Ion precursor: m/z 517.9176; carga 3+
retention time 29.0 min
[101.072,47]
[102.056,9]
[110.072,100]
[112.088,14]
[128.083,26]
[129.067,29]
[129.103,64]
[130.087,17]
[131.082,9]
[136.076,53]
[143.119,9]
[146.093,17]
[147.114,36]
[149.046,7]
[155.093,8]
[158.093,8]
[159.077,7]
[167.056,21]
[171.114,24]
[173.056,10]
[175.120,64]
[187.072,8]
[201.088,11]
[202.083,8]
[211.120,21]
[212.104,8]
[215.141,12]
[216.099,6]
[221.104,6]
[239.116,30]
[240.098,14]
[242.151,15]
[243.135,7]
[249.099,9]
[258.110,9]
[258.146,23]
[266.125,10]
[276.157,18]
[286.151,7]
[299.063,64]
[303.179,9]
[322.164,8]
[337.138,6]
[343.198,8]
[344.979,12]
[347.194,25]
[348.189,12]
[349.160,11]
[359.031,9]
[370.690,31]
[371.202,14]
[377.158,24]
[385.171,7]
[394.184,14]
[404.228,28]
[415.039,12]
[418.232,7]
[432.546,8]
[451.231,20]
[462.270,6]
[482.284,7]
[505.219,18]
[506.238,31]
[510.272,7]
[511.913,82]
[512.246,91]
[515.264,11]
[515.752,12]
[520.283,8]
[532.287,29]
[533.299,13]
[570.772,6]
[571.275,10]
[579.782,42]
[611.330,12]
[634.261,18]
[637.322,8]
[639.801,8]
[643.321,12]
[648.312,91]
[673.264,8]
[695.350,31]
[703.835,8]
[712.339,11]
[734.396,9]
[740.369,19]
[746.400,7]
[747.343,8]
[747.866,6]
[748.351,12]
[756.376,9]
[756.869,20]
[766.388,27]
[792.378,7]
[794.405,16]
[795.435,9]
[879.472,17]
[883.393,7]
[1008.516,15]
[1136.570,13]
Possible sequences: {"QQHQELAYQTQR and a sodium ion in place of a proton (+21.982 Da), position not fixed by the fragments": "90%"}
Ions assigned: immonium H (110.072), y10^2+ (648.312), p-NH3^3+ (512.246), p-H2O^3+ (511.913), y1 (175.120), immonium Y (136.076), a1 (101.072), y9^2+ (579.782), y5 (695.350), b2-H2O (239.116), y4 (532.287), y3 (404.228), y6 (766.388), b3-NH3 (377.158), b4-NH3 (505.219), y7 (879.472), b3 (394.184), b2-NH3 (240.098), immonium R-NH3 (112.088), y8^2+ (515.752), y11^2+ (712.339), y4-NH3 (515.264), internal QH (266.125), y2 (303.179), b5 (673.264), y1-NH3 (158.093), y10^3+ (432.546), y10-NH3^2+ (639.801), y11-NH3^2+ (703.835), b6-NH3^2+ (385.171), y2-NH3 (286.151), y9-H2O^2+ (570.772), b5^2+ (337.138)

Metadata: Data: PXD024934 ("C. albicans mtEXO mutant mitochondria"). The biological source of the sample is Candida albicans. The sample: material: isolated mitochondria; extract: FASP trypsin digest. Proteolysis: trypsin. The measurements used LTQ Orbitrap Elite as the mass spectrometer and HCD for fragmentation.